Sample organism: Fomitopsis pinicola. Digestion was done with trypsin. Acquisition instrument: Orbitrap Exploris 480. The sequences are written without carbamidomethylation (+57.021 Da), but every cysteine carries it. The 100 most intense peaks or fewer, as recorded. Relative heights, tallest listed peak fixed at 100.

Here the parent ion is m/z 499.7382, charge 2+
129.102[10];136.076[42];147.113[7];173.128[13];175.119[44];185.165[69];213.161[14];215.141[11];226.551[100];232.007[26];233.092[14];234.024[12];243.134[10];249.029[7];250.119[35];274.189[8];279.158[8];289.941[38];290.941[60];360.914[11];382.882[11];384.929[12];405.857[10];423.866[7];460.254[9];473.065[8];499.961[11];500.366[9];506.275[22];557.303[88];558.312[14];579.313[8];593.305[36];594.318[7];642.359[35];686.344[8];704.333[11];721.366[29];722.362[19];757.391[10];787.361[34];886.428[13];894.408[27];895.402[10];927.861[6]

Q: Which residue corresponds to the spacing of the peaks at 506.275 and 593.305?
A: The gap equals 87.030 and corresponds to serine (S), which has a residue mass of 87.032.

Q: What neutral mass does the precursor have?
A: 997.462 Da, which is the difference m/z − 1.00728 multiplied by 2.

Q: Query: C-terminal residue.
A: Arginine, written R.

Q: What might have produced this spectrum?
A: NYQSPSFR (prob. 0.98)

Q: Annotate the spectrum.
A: 136.08 imm(Y), 175.12 y1, 250.12 a2, 506.28 y4, 593.31 y5, 704.33 y6-17, 721.37 y6
Further peaks fit a co-eluting peptide: LVDDPAVDR (2+, m/z 500.26): 213.16 b2, 460.25 y4, 557.30 y5, 787.36 y7, 886.43 y8